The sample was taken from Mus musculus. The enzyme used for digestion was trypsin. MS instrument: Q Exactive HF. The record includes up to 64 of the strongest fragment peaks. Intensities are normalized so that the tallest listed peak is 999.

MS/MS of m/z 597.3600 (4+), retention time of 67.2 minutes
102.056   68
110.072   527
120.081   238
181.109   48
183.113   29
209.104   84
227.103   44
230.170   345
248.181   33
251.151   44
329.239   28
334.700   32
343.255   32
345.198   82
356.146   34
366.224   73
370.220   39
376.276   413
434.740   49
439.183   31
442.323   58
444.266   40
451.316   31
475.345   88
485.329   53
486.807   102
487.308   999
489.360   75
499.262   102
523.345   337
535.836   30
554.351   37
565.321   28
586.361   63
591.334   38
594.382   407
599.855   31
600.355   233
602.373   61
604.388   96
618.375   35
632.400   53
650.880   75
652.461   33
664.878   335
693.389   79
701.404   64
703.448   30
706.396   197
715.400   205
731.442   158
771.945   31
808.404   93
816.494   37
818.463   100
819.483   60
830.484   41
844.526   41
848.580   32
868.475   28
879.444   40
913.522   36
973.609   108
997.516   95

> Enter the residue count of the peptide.
A total of 15 residues.

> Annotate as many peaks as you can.
376.276 y1 +K[TMT6plex]; 523.345 y2 +F; 594.382 y3 +A; 731.442 y4 +H; 366.224 y4^2; 844.526 y5 +L; 343.255 b1 +[TMT6plex]-L; 973.609 b5; 487.308 b5^2; 535.836 b6^2 +P; 600.355 b7^2 +E; 664.878 b8^2 +E; 715.400 b9^2 +T; 771.945 b10^2 +I; 706.396 b9-H2O^2; 819.483 b11-H2O^2; 181.109 int(HA-CO); 209.104 int(HA); 227.103 int(PE); 251.151 int(LH); 356.146 int(PEE); 102.056 immonium E; 110.072 immonium H; 120.081 immonium F; 230.170 intact tag

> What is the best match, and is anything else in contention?
[TMT6plex]-LK[TMT6plex]GTDPEETILHAFK[TMT6plex]
Chance of being right: 90%

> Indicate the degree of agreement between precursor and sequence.
Theoretical m/z = 597.3542, thus error = +9.7 ppm.